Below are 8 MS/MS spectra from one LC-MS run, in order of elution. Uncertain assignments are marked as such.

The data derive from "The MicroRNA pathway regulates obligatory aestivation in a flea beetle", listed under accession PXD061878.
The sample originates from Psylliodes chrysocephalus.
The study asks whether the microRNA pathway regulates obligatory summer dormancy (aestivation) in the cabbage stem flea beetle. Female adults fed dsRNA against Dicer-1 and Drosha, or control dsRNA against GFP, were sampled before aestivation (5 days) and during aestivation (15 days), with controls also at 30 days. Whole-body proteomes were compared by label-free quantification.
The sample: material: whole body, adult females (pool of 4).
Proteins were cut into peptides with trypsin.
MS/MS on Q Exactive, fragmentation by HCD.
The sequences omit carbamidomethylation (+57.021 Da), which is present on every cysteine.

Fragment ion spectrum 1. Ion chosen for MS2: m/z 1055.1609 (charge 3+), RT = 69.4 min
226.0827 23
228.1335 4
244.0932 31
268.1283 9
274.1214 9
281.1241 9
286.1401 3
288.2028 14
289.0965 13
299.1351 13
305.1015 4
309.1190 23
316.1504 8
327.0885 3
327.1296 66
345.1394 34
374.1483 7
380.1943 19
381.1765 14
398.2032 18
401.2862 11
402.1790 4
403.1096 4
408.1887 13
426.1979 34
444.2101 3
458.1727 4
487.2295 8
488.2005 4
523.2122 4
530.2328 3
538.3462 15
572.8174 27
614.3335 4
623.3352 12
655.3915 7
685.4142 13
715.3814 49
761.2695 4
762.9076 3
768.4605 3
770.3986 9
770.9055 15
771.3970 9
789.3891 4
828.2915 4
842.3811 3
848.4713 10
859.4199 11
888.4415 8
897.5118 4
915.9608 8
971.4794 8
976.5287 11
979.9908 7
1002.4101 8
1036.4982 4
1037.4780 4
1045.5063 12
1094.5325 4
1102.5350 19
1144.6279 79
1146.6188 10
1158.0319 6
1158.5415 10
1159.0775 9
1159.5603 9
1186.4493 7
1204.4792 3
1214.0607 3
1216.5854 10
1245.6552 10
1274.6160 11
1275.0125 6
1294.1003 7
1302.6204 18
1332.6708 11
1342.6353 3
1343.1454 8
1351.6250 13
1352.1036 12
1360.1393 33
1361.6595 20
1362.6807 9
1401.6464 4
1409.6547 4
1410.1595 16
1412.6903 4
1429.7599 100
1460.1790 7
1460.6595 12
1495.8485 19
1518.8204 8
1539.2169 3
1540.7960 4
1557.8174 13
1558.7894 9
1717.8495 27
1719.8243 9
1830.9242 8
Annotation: 288.2028 [y2] | 401.2862 [y3] | 538.3462 [y4] | 685.4142 [y5] | 848.4713 [y6] | 976.5287 [y7] | 1144.6279 [y9] | 572.8174 [y9++] | 1245.6552 [y10] | 623.3352 [y10++] | 1429.7599 [y12] | 715.3814 [y12++] | 1557.8174 [y13] | 1717.8495 [y14] | 859.4199 [y14++] | 1830.9242 [y15] | 915.9608 [y15++] | 979.9908 [y16++] | 1045.5063 [y17++] | 1102.5350 [y18++] | 1159.0775 [y19++] | 1216.5854 [y20++] | 1302.6204 [y22++] | 1360.1393 [y23++] | 1409.6547 [y24++] | 1460.1790 [y25++] | 244.0932 [b2] | 345.1394 [b3] | 444.2101 [b4] | 1204.4792 [b11] | 614.3335 [y10-H2O++] | 1540.7960 [y13-NH3] | 770.3986 [y13-H2O++] | 770.9055 [y13-NH3++] | 971.4794 [y16-NH3++] | 1036.4982 [y17-H2O++] | 1294.1003 [y22-NH3++] | 1351.6250 [y23-NH3++] | 226.0827 [b2-H2O] | 327.1296 [b3-H2O] | 426.1979 [b4-H2O] | 828.2915 [b8-H2O] | 1186.4493 [b11-H2O] | 228.1335 [IN internal] | 268.1283 [PST-H2O internal] | 274.1214 [IC internal] | 286.1401 [PST internal] | 289.0965 [CQ internal] | 316.1504 [TVD internal] | 374.1483 [NMQ internal] | 398.2032 [TPAQ internal] | 402.1790 [QIC internal] | 403.1096 [DGDD internal] | 487.2295 [INMQ internal] | 1410.1595 [y24++ isotope]
Best match: ENTVDGDDINMQICQPSTPAQYFHLLR as its M+1 isotope (prob. 0.99)
Formula: C135H208N38O46S2 | Measured neutral mass: 3162.461 Da (M+1 peak) | Order not shown by the fragments: E1-N2, G6-D7, P16-S17, P19-A20, L26-R27

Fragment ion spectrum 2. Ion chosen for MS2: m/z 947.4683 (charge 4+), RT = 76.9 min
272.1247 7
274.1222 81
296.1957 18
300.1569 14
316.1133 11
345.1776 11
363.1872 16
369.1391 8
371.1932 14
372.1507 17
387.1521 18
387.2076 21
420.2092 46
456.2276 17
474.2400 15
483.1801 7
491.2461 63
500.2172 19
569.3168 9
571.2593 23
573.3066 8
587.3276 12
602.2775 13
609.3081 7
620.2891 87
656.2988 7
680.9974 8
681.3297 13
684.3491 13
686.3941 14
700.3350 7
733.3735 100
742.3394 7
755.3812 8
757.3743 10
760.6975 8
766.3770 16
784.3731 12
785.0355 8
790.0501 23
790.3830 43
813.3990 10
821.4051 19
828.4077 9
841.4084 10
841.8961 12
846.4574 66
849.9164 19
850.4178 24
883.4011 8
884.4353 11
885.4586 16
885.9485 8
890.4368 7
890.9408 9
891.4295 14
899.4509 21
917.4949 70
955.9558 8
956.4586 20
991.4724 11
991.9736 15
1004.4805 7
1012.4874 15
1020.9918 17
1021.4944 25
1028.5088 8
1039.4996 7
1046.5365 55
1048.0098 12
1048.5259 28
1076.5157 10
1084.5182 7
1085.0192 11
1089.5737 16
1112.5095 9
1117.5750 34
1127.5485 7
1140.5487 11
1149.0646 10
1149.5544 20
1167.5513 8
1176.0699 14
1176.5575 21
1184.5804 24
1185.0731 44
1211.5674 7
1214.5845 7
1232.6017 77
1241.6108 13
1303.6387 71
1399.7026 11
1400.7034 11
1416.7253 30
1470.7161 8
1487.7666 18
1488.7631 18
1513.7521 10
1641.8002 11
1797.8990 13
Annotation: 363.1872 [y3] | 420.2092 [y4] | 491.2461 [y5] | 620.2891 [y6] | 733.3735 [y7] | 846.4574 [y8] | 917.4949 [y9] | 1046.5365 [y10] | 1117.5750 [y11] | 1232.6017 [y12] | 1303.6387 [y13] | 1416.7253 [y14] | 1487.7666 [y15] | 274.1222 [b2] | 387.2076 [b3] | 474.2400 [b4] | 587.3276 [b5] | 686.3941 [b6] | 1399.7026 [b12] | 1513.7521 [b13] | 757.3743 [b13++] | 1641.8002 [b14] | 821.4051 [b14++] | 849.9164 [b15++] | 1797.8990 [b16] | 899.4509 [b16++] | 1020.9918 [b18++] | 1085.0192 [b19++] | 1184.5804 [b21++] | 345.1776 [y3-H2O] | 602.2775 [y6-H2O] | 1214.5845 [y12-H2O] | 1127.5485 [y22-NH3++] | 456.2276 [b4-H2O] | 569.3168 [b5-H2O] | 841.4084 [b15-NH3++] | 890.4368 [b16-H2O++] | 890.9408 [b16-NH3++] | 1012.4874 [b18-NH3++] | 1076.5157 [b19-NH3++] | 1140.5487 [b20-NH3++] | 272.1247 [AEA internal] | 300.1569 [LAD internal] | 316.1133 [DAE internal] | 371.1932 [ALAD internal] | 372.1507 [ENQ internal] | 387.1521 [ADAE internal] | 850.4178 [b15++ isotope] | 1021.4944 [b18++ isotope] | 1185.0731 [b21++ isotope] | 1400.7034 [b12 isotope] | 1488.7631 [y15 isotope]
Best match: LCISLVQANRDENQGVNEQQALADAEALIEAGESK as its M+3 isotope (prob. 0.90)
Formula: C156H259N47O60S | Measured neutral mass: 3785.844 Da (M+3 peak) | Order not shown by the fragments: L1-C2, Q7-E12, N17-E18, E33-K35

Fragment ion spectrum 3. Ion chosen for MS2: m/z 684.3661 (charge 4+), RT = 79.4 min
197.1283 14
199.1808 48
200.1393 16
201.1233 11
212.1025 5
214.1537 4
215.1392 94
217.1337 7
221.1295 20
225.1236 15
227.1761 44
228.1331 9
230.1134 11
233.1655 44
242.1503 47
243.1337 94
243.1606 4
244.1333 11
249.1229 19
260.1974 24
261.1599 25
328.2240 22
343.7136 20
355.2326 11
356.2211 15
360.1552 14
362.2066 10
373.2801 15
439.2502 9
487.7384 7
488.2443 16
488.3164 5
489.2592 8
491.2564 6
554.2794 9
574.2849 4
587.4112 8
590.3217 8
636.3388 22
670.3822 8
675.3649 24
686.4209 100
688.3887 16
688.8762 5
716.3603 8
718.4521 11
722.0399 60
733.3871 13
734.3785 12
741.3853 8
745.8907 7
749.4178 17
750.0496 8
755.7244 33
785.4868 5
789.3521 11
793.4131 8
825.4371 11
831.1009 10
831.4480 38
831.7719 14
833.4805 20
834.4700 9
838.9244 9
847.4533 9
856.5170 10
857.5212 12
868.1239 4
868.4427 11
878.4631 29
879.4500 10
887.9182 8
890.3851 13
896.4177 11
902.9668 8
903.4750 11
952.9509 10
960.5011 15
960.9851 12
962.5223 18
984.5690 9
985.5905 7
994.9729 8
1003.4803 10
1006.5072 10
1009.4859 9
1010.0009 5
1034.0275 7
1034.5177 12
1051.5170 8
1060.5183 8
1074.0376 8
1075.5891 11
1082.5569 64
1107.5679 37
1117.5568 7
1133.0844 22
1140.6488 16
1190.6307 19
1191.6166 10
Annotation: 260.1974 [y2] | 373.2801 [y3] | 587.4112 [y5] | 718.4521 [y6] | 833.4805 [y7] | 962.5223 [y8] | 1075.5891 [y9] | 1190.6307 [y10] | 688.3887 [y12++] | 745.8907 [y13++] | 838.9244 [y14++] | 902.9668 [y15++] | 960.5011 [y16++] | 1034.0275 [y17++] | 1082.5569 [y18++] | 722.0399 [y18+++] | 1133.0844 [y19++] | 755.7244 [y19+++] | 793.4131 [y20+++] | 831.1009 [y21+++] | 243.1337 [b2] | 356.2211 [b3] | 1074.0376 [b18++] | 716.3603 [b18+++] | 825.4371 [b21+++] | 225.1236 [b2-H2O] | 215.1392 [a2] | 328.2240 [a3] | 360.1552 [PFD internal] | 789.3521 [PFDKWD internal] | 903.4750 [y15++ isotope]
Best match: LQ[Deamidated]LLTPFDKWDGKDLEDMTILIK as its M+1 isotope (prob. 0.50); else LQLLTPFDKWDGKDLEDMTILIK as its M+2 isotope (prob. 0.40)
A deamidated peptide is hard to tell from a heavier isotope of the unmodified one.
Measured neutral mass: 2733.435 Da (M+1 peak)

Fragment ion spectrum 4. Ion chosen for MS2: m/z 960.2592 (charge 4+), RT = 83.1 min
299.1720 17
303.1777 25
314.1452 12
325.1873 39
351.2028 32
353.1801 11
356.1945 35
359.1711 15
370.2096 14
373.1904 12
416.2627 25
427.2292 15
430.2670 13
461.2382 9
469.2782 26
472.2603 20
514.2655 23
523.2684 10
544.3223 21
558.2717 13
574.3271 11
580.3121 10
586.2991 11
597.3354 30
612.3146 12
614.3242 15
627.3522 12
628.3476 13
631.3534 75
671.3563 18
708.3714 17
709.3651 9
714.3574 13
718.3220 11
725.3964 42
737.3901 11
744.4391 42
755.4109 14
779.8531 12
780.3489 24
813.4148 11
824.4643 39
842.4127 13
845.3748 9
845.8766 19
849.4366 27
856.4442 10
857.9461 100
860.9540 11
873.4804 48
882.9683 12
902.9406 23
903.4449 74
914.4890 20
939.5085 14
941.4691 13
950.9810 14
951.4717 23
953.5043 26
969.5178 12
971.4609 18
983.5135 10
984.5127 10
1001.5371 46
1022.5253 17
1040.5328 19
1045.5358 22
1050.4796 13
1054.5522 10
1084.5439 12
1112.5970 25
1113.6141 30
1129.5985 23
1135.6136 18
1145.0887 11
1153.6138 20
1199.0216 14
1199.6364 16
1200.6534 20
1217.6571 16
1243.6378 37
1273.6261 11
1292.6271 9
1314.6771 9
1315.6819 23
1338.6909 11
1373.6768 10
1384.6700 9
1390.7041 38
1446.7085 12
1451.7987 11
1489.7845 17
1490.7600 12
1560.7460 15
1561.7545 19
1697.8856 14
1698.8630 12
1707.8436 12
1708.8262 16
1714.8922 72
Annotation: 303.1777 [y2] | 416.2627 [y3] | 544.3223 [y4] | 631.3534 [y5] | 744.4391 [y6] | 873.4804 [y7] | 1001.5371 [y8] | 1129.5985 [y9] | 1243.6378 [y10] | 1390.7041 [y11] | 1489.7845 [y12] | 1714.8922 [y14] | 857.9461 [y14++] | 914.4890 [y15++] | 356.1945 [b3] | 469.2782 [b4] | 597.3354 [b5] | 725.3964 [b6] | 824.4643 [b7] | 953.5043 [b8] | 1040.5328 [b9] | 1153.6138 [b10] | 1338.6909 [b12] | 1451.7987 [b13] | 614.3242 [y5-NH3] | 856.4442 [y7-NH3] | 984.5127 [y8-NH3] | 1373.6768 [y11-NH3] | 1697.8856 [y14-NH3] | 849.4366 [y14-NH3++] | 580.3121 [b5-NH3] | 708.3714 [b6-NH3] | 1022.5253 [b9-H2O] | 1135.6136 [b10-H2O] | 299.1720 [LGQ internal] | 314.1452 [GQQ internal] | 325.1873 [PQV internal] | 370.2096 [QQL internal] | 373.1904 [QLM internal] | 427.2292 [QLGQ internal] | 586.2991 [PQVFN internal] | 714.3574 [PQVFNQ internal]
Best match: VQQLQQVESLGQLGQQLMIPQVFNQQEISQLQR as its M+2 isotope (prob. 0.99)
Formula: C166H275N49O53S | Measured neutral mass: 3837.008 Da (M+2 peak) | Order not shown by the fragments: V1-Q3, G11-Q12, G14-M18, P20-Q21, Q32-R33

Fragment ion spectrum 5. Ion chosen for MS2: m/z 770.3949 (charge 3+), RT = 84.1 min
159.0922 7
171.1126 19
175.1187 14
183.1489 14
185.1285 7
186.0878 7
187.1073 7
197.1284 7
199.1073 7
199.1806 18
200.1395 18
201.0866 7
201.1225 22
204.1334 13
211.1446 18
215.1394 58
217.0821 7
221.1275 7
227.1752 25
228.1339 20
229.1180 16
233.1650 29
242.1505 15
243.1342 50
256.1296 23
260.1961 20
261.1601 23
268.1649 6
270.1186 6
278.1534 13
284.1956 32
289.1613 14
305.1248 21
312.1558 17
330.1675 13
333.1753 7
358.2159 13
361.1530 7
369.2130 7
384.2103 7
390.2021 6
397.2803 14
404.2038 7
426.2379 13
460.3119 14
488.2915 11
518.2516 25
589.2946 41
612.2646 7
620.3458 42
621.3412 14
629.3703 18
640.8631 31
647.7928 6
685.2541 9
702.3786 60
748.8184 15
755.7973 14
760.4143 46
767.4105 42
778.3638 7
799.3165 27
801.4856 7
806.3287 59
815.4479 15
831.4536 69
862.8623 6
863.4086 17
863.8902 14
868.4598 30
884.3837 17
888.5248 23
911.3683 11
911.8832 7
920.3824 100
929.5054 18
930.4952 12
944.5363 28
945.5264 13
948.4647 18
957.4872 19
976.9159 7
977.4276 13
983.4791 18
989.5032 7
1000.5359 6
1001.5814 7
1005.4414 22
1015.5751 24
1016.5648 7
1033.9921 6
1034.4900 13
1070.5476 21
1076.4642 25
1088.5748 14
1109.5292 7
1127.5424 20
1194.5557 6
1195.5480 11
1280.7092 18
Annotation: 204.1334 [y2] | 333.1753 [y3] | 518.2516 [y5] | 589.2946 [y6] | 702.3786 [y7] | 815.4479 [y8] | 929.5054 [y9] | 1000.5359 [y10] | 261.1601 [b2] | 390.2021 [b3] | 1194.5557 [b11] | 187.1073 [y2-NH3] | 233.1650 [a2]
Best match: FLESLTEGTTDLANIIANAEGK as its M+2 isotope (prob. 0.90)
Formula: C100H163N25O37 | Measured neutral mass: 2308.163 Da (M+2 peak) | Order not shown by the fragments: F1-L2, S4-D11, N18-A19, G21-K22

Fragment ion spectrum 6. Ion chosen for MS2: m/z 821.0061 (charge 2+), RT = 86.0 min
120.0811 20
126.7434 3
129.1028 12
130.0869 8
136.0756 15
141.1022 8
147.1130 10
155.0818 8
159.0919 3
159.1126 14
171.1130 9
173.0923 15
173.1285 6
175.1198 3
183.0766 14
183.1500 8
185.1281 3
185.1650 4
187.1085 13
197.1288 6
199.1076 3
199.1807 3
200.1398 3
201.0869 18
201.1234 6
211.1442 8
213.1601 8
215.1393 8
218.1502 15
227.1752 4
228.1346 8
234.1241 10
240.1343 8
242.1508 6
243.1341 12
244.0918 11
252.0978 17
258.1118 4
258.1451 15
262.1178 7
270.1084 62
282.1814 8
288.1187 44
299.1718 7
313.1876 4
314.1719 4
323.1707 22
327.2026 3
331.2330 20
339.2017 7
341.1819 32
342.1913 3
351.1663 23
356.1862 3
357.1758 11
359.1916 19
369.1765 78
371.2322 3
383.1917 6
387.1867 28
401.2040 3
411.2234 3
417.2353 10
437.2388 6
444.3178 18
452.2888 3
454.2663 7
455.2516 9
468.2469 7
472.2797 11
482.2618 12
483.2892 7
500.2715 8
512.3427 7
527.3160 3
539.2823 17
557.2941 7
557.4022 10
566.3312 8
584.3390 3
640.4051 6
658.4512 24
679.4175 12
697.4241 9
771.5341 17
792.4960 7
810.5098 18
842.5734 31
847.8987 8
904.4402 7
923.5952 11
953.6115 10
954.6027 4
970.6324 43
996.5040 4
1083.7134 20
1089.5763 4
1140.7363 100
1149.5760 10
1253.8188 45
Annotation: 147.1130 [y1] | 218.1502 [y2] | 331.2330 [y3] | 444.3178 [y4] | 557.4022 [y5] | 658.4512 [y6] | 771.5341 [y7] | 842.5734 [y8] | 970.6324 [y9] | 1083.7134 [y10] | 1140.7363 [y11] | 1253.8188 [y12] | 201.0869 [b2] | 288.1187 [b3] | 387.1867 [b4] | 500.2715 [b5] | 557.2941 [b6] | 129.1028 [y1-H2O] | 130.0869 [y1-NH3] | 200.1398 [y2-H2O] | 201.1234 [y2-NH3] | 953.6115 [y9-NH3] | 183.0766 [b2-H2O] | 270.1084 [b3-H2O] | 369.1765 [b4-H2O] | 482.2618 [b5-H2O] | 539.2823 [b6-H2O] | 173.0923 [a2] | 359.1916 [a4] | 472.2797 [a5] | 159.1126 [SV-CO internal] | 171.1130 [LG internal] | 185.1281 [AI internal] | 185.1650 [VL-CO internal] | 187.1085 [SV internal] | 197.1288 [IT-H2O internal] | 199.1807 [LL-CO internal] | 213.1601 [VL internal] | 215.1393 [IT internal] | 227.1752 [LL internal] | 240.1343 [ASV-H2O internal] | 242.1508 [LQ internal] | 258.1451 [ASV internal] | 299.1718 [GLQ internal] | 313.1876 [LQA internal]
Best match: EASVLGLQAITLLLAK as its M+1 isotope (prob. 0.99)
Formula: C75H134N18O22 | Measured neutral mass: 1639.998 Da (M+1 peak) | Order not shown by the fragments: E1-A2

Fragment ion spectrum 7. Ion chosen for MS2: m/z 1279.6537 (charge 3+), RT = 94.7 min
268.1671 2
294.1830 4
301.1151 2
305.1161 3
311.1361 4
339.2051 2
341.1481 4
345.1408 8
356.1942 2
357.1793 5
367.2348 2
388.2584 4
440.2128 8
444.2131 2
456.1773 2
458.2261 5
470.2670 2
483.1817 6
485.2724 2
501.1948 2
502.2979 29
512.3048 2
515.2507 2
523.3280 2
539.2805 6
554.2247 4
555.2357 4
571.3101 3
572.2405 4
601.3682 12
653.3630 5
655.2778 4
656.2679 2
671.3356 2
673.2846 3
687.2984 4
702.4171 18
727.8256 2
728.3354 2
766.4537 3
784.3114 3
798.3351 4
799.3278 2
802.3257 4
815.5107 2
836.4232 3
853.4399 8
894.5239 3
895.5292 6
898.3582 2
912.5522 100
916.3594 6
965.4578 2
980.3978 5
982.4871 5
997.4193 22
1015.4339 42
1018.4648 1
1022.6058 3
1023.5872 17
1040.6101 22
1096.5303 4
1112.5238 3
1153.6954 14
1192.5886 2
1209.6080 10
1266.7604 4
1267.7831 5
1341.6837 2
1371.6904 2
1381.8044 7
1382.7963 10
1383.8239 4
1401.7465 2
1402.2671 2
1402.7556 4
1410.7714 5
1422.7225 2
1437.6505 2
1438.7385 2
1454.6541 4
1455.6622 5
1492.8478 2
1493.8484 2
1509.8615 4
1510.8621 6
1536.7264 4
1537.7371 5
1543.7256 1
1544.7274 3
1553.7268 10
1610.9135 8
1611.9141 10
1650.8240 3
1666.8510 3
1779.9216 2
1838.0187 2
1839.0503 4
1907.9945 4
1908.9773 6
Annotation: 388.2584 [y3] | 502.2979 [y4] | 601.3682 [y5] | 702.4171 [y6] | 815.5107 [y7] | 912.5522 [y8] | 1040.6101 [y9] | 1153.6954 [y10] | 1266.7604 [y11] | 1381.8044 [y12] | 1509.8615 [y13] | 1610.9135 [y14] | 1838.0187 [y16] | 501.1948 [b5] | 572.2405 [b6] | 673.2846 [b7] | 802.3257 [b8] | 916.3594 [b9] | 1015.4339 [b10] | 1454.6541 [b14] | 1553.7268 [b15] | 485.2724 [y4-NH3] | 895.5292 [y8-NH3] | 1022.6058 [y9-H2O] | 1023.5872 [y9-NH3] | 512.3048 [y9-NH3++] | 1492.8478 [y13-NH3] | 1401.7465 [y25-NH3++] | 311.1361 [b3-H2O] | 483.1817 [b5-H2O] | 554.2247 [b6-H2O] | 655.2778 [b7-H2O] | 784.3114 [b8-H2O] | 898.3582 [b9-H2O] | 997.4193 [b10-H2O] | 301.1151 [QGD internal] | 339.2051 [LQP internal] | 341.1481 [PEN internal] | 345.1408 [TEN internal] | 356.1942 [NQI internal] | 357.1793 [NIE internal] | 440.2128 [ENVP internal] | 444.2131 [TENV internal] | 458.2261 [ENLT internal] | 539.2805 [PENVV internal] | 653.3630 [PLTVNQ internal] | 1382.7963 [y12 isotope] | 1455.6622 [b14 isotope] | 1493.8484 [y13-NH3 isotope] | 1510.8621 [y13 isotope] | 1611.9141 [y14 isotope]
Best match: EAQGDATENVPENVVSNIENLTQDLLQPLTVNQIK as its M+3 isotope (prob. 0.80); else EAQGDATENVPENVVSN[Deamidated]IENLTQDLLQPLTVNQIK as its M+2 isotope (prob. 0.10); else EAQGDATENVPENVVSNIEN[Deamidated]LTQDLLQPLTVNQIK as its M+2 isotope (prob. 0.10)
A deamidated peptide is hard to tell from a heavier isotope of the unmodified one.
Measured neutral mass: 3835.939 Da (M+3 peak)

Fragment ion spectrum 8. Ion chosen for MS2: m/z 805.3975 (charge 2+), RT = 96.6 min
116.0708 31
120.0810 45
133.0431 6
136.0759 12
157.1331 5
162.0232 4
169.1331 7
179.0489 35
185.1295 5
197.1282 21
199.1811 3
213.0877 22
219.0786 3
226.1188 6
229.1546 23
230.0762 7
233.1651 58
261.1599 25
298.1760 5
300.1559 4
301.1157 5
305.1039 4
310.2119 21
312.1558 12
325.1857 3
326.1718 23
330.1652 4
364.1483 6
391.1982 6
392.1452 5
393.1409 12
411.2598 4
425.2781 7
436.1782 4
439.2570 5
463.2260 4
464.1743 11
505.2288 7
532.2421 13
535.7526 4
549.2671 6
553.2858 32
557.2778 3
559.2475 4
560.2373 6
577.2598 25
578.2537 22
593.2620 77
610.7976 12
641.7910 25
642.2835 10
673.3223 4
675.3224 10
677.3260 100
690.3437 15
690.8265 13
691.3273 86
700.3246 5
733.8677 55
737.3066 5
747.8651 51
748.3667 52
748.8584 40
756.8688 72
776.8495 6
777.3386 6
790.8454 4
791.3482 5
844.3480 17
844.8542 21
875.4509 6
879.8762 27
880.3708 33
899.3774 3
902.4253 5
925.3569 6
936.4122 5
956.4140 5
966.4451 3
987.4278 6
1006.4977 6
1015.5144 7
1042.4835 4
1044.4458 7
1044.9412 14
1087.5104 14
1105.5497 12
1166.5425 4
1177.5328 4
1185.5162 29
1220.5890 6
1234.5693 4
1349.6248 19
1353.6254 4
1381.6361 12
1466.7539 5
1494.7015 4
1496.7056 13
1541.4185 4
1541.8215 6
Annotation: 116.0708 [y1] | 229.1546 [y2] | 425.2781 [y4] | 578.2537 [y5] | 691.3273 [y6] | 875.4509 [y8] | 1006.4977 [y9] | 1105.5497 [y10] | 1220.5890 [y11] | 1349.6248 [y12] | 1496.7056 [y13] | 261.1599 [b2] | 505.2288 [b4] | 1185.5162 [b10] | 1381.6361 [b12] | 1494.7015 [b13] | 310.2119 [y3-H2O] | 560.2373 [y5-H2O] | 673.3223 [y6-H2O] | 233.1651 [a2] | 392.1452 [FED internal] | 120.0810 [F immonium]
Best match: IFEDVMAILDPVLP with a calcium ion in place of two protons (+37.947 Da); the site is not settled (prob. 0.90)
Measured neutral mass: 1608.780 Da